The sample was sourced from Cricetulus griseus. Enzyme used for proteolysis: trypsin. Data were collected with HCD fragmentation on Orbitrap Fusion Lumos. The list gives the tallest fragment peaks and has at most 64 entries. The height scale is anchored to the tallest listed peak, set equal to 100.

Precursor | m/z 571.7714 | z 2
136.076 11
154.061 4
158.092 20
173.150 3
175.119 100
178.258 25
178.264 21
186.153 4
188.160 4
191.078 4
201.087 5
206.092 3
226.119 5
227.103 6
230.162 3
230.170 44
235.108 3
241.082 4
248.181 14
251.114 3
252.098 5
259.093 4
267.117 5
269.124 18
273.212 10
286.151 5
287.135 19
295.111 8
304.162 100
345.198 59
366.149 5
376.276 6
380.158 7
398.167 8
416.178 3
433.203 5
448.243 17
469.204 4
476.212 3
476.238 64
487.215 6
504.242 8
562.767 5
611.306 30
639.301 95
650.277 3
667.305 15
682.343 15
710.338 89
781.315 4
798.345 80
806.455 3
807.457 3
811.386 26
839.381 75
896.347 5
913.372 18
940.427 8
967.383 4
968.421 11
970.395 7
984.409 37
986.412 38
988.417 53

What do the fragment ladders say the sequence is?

The precursor has m/z 571.7714 and charge 2+, which gives a neutral mass of 1141.528 Da.

For the y series, read from the C-terminus and start from water plus a proton (19.018):
y1 175.119: +156.101 = R
y2 304.162: +129.043 = E
y3 433.203: +129.041 = E
y4 504.242: +71.039 = A
y5 667.305: +163.063 = Y
y6 798.345: +131.040 = M
The gap from the last y ion to the whole peptide (MH+) is 344.19, which corresponds to D with the terminal +229.16

With a proton (1.007) as the starting point, the b ladder from the N-terminus reads:
b1 345.198: +344.191 = D with the terminal +229.16
b2 476.238: +131.040 = M
b3 639.301: +163.063 = Y
b4 710.338: +71.037 = A
b5 839.381: +129.043 = E
b6 968.421: +129.040 = E
From the last b ion to the whole peptide (MH+, less water): 156.10 = R

Answer: the peptide is [TMT6plex]-DMYAEER, with calculated mass 1141.528 Da.

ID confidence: 99%
Annotation: y1 +R (175.119), y2 +E (304.162), y3 +E (433.203), y4 +A (504.242), y5 +Y (667.305), y6 +M (798.345), b1 +[TMT6plex]-D (345.198), b2 +M (476.238), b3 +Y (639.301), b4 +A (710.338), b5 +E (839.381), b6 +E (968.421), y1-NH3 (158.092), y2-H2O (286.151), y2-NH3 (287.135), y3-NH3 (416.178), y4-NH3 (487.215), y5-NH3 (650.277), y6-NH3 (781.315), a2 (448.243), a3 (611.306), a4 (682.343), a5 (811.386), a6 (940.427), parent-H2O(2+) (562.767), int(AE) (201.087), int(YA) (235.108), int(EE-H2O) (241.082), int(EE) (259.093), int(MY-CO) (267.117), int(MY) (295.111), int(MYA) (366.149), immonium Y (136.076), tag ion (230.170)